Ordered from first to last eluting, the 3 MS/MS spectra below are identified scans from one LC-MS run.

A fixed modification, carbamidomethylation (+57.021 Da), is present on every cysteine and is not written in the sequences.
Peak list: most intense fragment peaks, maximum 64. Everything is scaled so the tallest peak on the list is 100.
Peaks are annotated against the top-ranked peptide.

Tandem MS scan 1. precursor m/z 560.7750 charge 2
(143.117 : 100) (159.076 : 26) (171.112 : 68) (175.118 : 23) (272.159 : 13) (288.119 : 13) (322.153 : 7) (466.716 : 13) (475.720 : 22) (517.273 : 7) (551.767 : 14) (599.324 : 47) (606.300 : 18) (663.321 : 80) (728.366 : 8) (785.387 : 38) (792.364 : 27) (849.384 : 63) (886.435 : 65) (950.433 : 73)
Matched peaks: 143.117 -> a2+ | 159.076 -> TG internal | 171.112 -> b2+ | 175.118 -> y1+ | 272.159 -> b3+ | 288.119 -> TGE internal | 322.153 -> y2+ | 466.716 -> y9-H2O++ | 475.720 -> y9++ | 551.767 -> precursor-H2O++ | 599.324 -> y6-CH4SO+ | 606.300 -> y5+ | 663.321 -> y6+ | 728.366 -> y7-CH4SO+ | 785.387 -> y8-CH4SO+ | 792.364 -> y7+ | 849.384 -> y8+ | 886.435 -> y9-CH4SO+ | 950.433 -> y9+
Candidate: AVTGEGGNLM(+15.99)R
Estimated confidence: 99%

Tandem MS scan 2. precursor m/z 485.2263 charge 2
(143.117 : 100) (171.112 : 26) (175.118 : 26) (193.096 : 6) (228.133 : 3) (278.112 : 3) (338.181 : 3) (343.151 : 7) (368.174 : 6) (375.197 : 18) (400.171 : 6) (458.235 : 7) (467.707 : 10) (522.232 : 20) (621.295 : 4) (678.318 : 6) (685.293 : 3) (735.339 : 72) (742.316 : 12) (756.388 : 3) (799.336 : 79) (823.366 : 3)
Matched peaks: 143.117 -> a2+ | 171.112 -> b2+ | 175.118 -> y1+ | 228.133 -> b3+ | 278.112 -> GGY internal | 343.151 -> y5++ | 368.174 -> y7-CH4SO++ | 375.197 -> y3+ | 400.171 -> y7++ | 458.235 -> y4-CH4SO+ | 522.232 -> y4+ | 621.295 -> y5-CH4SO+ | 678.318 -> y6-CH4SO+ | 685.293 -> y5+ | 735.339 -> y7-CH4SO+ | 742.316 -> y6+ | 799.336 -> y7+
Candidate: GLGGYM(+15.99)AER
Estimated confidence: 95%

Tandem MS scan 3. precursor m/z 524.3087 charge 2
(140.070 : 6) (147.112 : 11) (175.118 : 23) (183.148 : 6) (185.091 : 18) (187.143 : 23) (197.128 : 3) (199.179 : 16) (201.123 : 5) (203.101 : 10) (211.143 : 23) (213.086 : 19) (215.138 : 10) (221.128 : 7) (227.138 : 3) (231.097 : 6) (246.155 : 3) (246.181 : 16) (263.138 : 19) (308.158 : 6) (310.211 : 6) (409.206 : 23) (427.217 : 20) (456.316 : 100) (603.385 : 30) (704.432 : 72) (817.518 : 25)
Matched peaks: 147.112 -> y1+ | 183.148 -> PL-CO internal | 187.143 -> TI-CO internal | 197.128 -> TI-H2O internal | 203.101 -> a2+ | 211.143 -> PL internal | 213.086 -> b2-H2O+ | 215.138 -> TI internal | 231.097 -> b2+ | 246.181 -> y2+ | 310.211 -> PLV internal | 427.217 -> b4-H2O+ | 456.316 -> y4+ | 603.385 -> y5+ | 704.432 -> y6+ | 817.518 -> y7+
Candidate: ETITFPLVK
Estimated confidence: 98%

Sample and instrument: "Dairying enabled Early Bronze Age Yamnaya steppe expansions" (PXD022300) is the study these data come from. The proteins had been digested by trypsin. Instrument: Q Exactive HF.